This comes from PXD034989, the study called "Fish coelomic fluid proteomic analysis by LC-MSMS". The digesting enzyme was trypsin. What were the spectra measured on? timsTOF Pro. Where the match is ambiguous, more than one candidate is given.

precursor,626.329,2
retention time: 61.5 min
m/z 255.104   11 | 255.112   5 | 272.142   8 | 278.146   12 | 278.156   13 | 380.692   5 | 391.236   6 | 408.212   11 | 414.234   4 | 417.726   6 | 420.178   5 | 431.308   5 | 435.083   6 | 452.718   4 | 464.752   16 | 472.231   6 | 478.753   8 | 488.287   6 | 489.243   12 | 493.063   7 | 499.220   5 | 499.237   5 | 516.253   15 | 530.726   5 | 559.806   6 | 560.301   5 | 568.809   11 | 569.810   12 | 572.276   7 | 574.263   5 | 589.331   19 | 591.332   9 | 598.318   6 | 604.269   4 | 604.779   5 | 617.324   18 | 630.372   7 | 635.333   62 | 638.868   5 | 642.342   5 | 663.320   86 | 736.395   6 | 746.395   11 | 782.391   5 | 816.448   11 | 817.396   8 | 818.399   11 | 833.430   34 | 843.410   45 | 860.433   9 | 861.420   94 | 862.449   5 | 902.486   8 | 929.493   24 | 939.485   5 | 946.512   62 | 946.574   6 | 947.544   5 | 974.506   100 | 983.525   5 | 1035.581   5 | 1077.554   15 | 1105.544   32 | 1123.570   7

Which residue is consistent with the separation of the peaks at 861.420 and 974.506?
The residue mass of leucine or isoleucine (L/I) is 113.084, which matches the gap of 113.086.

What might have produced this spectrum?
1) DRPFFPTLMK, 99%

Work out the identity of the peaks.
974.506: b8
861.420: b7
663.320: b5
946.512: a8
843.410: b7-H2O
833.430: a7
1105.544: b9
589.331: y5
617.324: prec-H2O++
516.253: b4
1077.554: a9
278.156: y2
489.243: internal-PFFP
568.809: y9++
478.753: b8-H2O++
559.806: y9-H2O++
391.236: y3
736.395: y6
499.237: b4-NH3
255.112: b2-NH3
380.692: b6++
560.301: y9-NH3++

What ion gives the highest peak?
The ion b8 gives the peak at m/z 974.506; it corresponds to the first 8 residues (DRPFFPTL), charge 1+.

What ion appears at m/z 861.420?
The signal at m/z 861.420 is annotated b7: the first 7 residues (DRPFFPT), charge 1+.

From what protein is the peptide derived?
Nucleoside diphosphate kinase (LOC118494278, A0A8C9XU58, Sander lucioperca), residues 58 to 67.